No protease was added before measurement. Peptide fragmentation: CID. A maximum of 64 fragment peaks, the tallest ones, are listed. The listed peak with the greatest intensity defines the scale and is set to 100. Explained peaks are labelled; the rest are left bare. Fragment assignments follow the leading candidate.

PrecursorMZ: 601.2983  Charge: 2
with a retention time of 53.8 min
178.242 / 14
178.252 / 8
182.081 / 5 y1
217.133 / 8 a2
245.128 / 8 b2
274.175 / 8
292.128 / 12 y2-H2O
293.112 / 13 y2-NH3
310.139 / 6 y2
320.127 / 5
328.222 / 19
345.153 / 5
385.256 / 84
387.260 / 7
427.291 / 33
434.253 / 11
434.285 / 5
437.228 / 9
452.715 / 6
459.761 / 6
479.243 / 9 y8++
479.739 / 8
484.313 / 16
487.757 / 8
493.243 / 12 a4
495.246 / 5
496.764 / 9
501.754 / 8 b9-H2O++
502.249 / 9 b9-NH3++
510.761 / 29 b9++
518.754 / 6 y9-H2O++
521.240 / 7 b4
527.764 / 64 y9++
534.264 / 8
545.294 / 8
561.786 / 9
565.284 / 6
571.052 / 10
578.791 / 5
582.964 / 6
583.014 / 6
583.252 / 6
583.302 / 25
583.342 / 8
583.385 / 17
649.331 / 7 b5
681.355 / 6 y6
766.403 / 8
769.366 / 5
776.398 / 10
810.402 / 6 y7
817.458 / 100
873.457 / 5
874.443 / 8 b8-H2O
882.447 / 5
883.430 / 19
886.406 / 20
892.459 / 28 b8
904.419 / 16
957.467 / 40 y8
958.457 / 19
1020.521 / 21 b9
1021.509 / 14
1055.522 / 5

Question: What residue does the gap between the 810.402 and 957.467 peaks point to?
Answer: With a residue mass of 147.068, phenylalanine (F) matches the gap of 147.065.

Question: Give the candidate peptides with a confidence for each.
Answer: FPFEKGSVQY - very high, 99%

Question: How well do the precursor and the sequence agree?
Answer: +0.4 ppm, based on a calculated m/z of 601.2980.

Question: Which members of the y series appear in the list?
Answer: y1, y2, y6, y7, y8 and y9.

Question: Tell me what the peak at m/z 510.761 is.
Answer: m/z 510.761: b9++, the first 9 residues (FPFEKGSVQ), charge 2+.